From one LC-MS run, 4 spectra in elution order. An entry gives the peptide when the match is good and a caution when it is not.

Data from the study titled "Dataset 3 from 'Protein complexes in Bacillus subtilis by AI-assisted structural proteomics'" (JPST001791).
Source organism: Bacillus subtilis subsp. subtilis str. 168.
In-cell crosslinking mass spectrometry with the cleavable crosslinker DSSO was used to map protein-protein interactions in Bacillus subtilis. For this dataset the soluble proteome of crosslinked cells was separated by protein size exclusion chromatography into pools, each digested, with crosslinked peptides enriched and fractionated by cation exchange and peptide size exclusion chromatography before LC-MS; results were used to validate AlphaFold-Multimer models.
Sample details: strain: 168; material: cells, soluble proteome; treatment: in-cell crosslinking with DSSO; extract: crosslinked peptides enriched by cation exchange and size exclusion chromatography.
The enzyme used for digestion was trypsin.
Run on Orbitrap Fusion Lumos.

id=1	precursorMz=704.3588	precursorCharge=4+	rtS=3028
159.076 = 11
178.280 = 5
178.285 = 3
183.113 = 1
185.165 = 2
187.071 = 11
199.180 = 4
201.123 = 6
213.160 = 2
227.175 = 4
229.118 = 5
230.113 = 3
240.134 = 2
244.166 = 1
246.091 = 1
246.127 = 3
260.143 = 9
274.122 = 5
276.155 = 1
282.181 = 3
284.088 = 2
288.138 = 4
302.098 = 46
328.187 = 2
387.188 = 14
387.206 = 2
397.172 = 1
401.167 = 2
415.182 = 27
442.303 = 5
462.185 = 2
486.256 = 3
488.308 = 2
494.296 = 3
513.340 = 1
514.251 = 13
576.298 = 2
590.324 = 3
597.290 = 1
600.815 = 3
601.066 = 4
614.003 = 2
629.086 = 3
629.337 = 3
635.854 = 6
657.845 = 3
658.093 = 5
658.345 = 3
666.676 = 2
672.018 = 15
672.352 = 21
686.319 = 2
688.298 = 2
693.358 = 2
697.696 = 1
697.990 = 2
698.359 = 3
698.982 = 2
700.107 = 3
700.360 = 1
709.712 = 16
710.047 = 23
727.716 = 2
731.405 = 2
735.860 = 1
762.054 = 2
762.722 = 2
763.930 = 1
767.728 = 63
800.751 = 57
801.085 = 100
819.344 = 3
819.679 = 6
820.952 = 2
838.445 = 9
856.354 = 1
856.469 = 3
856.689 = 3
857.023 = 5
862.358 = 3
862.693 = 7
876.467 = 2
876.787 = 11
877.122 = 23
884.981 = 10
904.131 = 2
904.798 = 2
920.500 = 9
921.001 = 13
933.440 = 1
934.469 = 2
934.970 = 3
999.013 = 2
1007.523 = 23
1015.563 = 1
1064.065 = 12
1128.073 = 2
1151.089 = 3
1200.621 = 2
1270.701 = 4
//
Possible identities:
#1 DADIVC[+71.0371]IC[+71.0371]AGANQKPGETRLELVEK, 90%
Ions assigned: {"y21^3 iso1": 801.09, "y20^3": 767.73, "y21^3": 800.75, "b3": 302.10, "b4": 415.18, "y19^3 iso1": 710.05, "y18^2": 1007.52, "y23^3 iso1": 877.12, "y18^3 iso1": 672.35, "y19^3": 709.71, "y18^3": 672.02, "a4": 387.19, "b5": 514.25, "y17^2 iso1": 921.00, "y19^2": 1064.07, "a2": 159.08, "y23^3": 876.79, "b2": 187.07, "y16^2": 884.98, "y22^3": 838.45, "y17^2": 920.50, "internal-C[+71.0371]I-CO": 260.14, "y11^2": 635.85, "internal-DI-CO": 201.12, "internal-VC[+71.0371]": 274.12, "internal-DI": 229.12, "y23^4 iso1": 658.09, "y11": 1270.70, "internal-C[+71.0371]I": 288.14, "y23^4 iso2": 658.35, "y23^4": 657.85, "y20^2": 1151.09, "y22^4 iso1": 629.34, "prec-NH3^4": 700.11, "y15^2": 856.47, "y8^2": 494.30, "y22^4": 629.09, "a5": 486.26, "y16^3": 590.32, "internal-VC[+71.0371]-CO": 246.13, "y14^2": 820.95, "internal-DIV": 328.19, "internal-C[+71.0371]IC[+71.0371]": 462.19, "y16-NH3^2": 876.47, "internal-IVC[+71.0371]": 387.21, "y17^3": 614.00, "internal-IV-CO": 185.17, "b6": 688.30, "y18-NH3^2": 999.01, "b3-H2O": 284.09, "internal-IV": 213.16, "y21^2": 1200.62, "y4": 488.31, "y13^2": 763.93, "b4-H2O": 397.17, "internal-C[+71.0371]A": 246.09, "prec-NH3^4 iso1": 700.36, "y2": 276.16}

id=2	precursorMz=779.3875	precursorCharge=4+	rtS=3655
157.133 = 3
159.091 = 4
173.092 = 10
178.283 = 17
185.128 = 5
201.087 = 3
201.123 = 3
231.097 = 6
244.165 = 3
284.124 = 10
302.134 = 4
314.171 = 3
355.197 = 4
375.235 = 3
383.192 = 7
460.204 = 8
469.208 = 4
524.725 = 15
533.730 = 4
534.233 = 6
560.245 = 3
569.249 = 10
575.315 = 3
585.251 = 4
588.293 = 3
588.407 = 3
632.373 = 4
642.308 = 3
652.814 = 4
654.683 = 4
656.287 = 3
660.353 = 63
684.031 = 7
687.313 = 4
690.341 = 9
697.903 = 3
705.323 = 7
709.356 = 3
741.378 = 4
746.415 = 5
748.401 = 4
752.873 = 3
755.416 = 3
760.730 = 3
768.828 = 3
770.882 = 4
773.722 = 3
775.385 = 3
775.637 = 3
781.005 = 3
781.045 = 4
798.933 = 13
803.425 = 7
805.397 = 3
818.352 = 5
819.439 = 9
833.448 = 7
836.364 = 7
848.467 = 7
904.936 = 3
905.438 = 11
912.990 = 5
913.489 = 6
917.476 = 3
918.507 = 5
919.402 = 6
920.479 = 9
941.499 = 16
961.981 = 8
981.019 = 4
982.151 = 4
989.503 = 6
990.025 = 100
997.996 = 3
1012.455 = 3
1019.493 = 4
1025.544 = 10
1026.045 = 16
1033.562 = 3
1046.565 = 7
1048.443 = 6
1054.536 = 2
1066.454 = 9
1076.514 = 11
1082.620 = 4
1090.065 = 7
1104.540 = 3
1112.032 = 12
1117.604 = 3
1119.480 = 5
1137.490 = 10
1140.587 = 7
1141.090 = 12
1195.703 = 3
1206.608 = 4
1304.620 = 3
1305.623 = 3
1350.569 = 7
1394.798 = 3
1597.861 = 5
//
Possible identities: no reliable match

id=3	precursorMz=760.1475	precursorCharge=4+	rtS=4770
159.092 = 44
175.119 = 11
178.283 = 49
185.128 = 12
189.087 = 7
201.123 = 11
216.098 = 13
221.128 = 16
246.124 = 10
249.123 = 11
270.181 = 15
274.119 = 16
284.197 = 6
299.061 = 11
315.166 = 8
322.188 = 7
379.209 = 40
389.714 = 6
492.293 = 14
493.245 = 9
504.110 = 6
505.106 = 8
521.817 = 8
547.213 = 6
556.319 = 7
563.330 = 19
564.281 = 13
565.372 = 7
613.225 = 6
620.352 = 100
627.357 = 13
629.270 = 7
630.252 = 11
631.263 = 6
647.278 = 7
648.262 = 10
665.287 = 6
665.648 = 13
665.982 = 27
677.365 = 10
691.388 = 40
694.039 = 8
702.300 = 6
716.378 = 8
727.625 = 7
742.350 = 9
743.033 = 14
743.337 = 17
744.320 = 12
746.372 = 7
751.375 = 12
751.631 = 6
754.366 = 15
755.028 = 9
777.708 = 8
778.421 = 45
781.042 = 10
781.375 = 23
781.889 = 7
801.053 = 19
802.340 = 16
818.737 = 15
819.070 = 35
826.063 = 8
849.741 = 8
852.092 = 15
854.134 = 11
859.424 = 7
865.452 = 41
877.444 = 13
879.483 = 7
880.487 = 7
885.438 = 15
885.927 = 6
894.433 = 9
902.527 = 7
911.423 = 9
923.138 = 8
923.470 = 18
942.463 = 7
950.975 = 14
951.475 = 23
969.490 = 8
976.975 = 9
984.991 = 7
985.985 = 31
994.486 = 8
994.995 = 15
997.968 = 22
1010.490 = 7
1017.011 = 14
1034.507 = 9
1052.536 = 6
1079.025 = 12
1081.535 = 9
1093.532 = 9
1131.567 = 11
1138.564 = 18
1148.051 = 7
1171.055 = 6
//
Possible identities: none found

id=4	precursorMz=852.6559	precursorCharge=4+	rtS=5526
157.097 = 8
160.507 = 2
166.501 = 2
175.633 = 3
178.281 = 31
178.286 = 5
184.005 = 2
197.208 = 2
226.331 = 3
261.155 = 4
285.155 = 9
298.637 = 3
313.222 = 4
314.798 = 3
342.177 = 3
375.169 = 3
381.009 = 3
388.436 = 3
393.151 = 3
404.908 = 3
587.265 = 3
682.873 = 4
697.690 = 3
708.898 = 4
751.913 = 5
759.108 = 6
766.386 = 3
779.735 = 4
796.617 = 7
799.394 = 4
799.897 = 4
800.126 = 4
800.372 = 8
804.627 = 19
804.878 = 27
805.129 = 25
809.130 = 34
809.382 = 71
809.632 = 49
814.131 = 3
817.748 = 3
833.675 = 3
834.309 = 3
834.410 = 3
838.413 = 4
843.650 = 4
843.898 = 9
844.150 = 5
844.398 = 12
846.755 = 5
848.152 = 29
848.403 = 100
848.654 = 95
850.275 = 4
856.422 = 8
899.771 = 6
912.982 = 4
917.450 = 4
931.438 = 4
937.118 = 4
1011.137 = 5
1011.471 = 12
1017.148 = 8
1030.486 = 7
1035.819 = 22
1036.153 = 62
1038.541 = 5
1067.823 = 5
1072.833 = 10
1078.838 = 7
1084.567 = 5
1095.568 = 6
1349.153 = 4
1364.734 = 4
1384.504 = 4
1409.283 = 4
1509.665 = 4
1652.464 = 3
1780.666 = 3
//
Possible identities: unidentified